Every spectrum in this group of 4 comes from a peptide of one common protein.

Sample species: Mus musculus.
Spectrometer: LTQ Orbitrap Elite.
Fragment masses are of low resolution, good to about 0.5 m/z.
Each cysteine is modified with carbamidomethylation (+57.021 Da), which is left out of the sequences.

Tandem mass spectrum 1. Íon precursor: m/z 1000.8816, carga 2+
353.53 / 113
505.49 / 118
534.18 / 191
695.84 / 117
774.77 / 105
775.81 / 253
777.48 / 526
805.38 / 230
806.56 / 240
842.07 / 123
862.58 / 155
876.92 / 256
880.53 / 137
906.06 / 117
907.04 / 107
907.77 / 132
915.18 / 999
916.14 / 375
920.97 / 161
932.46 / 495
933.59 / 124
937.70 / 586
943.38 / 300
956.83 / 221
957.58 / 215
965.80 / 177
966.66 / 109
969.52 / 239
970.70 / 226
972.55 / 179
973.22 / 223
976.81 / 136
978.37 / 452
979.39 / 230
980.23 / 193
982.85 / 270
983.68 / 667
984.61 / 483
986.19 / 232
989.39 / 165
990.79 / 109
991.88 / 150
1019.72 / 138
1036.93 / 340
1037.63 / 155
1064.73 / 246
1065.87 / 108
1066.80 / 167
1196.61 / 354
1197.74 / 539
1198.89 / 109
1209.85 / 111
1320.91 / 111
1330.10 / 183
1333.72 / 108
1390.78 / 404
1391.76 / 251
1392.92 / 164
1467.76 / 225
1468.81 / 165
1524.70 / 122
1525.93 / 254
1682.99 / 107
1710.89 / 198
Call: GDFMCGHCVCNEGWSGK
Estimated confidence: 0.99
Assignments:
y7: 777.48
y8: 937.70
y9: 1036.93
y10: 1196.61
y11: 1333.72
y12: 1390.78
y15^2: 915.18
y16^2: 972.55
b7: 805.38
b9: 1064.73
b12: 1467.76
b13: 1524.70
b14: 1710.89
precursor-H2O^2: 991.88
b9 13C: 1065.87
y12 13C: 1391.76
b12 13C: 1468.81

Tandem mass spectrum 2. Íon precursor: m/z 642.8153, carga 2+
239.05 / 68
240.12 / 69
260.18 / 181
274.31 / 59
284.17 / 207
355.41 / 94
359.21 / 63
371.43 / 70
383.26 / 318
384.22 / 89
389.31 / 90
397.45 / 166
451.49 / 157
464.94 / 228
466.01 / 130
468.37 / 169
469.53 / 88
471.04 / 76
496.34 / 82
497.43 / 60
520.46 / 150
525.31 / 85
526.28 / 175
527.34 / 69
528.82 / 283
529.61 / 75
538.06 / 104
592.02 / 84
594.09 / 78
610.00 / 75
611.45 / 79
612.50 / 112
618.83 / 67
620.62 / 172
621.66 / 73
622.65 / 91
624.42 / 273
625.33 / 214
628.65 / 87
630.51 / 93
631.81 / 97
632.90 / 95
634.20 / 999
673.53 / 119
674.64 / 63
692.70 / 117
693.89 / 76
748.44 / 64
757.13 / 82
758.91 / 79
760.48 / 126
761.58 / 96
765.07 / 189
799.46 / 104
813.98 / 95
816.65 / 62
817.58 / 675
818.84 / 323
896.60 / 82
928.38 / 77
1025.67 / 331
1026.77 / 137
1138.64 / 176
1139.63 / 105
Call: [Ammonia-loss]-QVEQGSFHELK
Estimated confidence: 0.99
Assignments:
y2: 260.18
y3: 389.31
y4: 526.28
y5: 673.53
y6: 760.48
y7: 817.58
y9^2: 538.06
b4: 468.37
b5: 525.31
b6: 612.50
b8: 896.60
b9: 1025.67
b10: 1138.64
y3-H2O: 371.43
y7-H2O: 799.46
b4-NH3: 451.49
precursor-H2O^2: 634.20
y4 13C: 527.34
y5 13C: 674.64
b9 13C: 1026.77
b10 13C: 1139.63

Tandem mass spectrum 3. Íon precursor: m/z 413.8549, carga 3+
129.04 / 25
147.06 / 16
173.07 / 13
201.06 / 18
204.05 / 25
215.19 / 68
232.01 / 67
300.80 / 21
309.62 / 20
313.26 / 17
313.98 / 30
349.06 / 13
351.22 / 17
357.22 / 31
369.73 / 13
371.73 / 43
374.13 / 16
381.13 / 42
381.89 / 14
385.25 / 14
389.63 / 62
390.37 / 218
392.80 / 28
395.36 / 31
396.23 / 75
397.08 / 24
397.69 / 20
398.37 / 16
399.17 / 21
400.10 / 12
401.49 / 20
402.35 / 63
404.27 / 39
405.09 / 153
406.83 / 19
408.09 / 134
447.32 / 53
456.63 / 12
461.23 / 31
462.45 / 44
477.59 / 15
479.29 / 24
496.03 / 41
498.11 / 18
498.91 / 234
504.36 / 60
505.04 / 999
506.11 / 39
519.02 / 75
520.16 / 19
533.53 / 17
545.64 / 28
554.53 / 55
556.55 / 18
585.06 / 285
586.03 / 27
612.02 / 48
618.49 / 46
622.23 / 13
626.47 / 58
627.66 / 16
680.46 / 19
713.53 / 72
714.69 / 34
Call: ACDDCPFKVK
Estimated confidence: 0.99
Assignments:
y5: 618.49
y7^2: 447.32
y8^2: 505.04
y9^2: 585.06
precursor-H2O^3: 408.09

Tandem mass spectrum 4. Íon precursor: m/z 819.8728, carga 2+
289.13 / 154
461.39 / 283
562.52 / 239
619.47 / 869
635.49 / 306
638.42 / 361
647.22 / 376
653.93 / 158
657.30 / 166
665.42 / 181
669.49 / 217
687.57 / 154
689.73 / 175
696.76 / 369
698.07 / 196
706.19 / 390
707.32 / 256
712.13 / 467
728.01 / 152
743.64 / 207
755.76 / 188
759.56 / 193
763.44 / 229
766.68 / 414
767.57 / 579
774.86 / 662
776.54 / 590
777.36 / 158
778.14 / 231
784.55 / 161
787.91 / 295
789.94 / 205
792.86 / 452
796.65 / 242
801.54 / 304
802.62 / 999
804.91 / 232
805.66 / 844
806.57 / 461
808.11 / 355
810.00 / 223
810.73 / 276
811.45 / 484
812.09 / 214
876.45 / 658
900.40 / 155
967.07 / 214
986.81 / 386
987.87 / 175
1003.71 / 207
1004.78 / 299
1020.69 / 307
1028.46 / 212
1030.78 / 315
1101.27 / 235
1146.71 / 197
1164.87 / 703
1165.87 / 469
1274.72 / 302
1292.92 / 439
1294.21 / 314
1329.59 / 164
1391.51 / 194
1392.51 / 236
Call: SCVQCQAWGTGEKK
Estimated confidence: 0.99
Assignments:
y4: 461.39
y5: 562.52
y6: 619.47
y7: 805.66
y8: 876.45
y9: 1004.78
y10: 1164.87
y11: 1292.92
y11^2: 647.22
y12^2: 696.76
y13^2: 776.54
b5: 635.49
b6: 763.44
b8: 1020.69
y10-H2O: 1146.71
b8-NH3: 1003.71
y7 13C: 806.57
y10 13C: 1165.87

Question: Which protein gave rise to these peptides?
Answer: Integrin beta-4 (Itgb4, A2A863).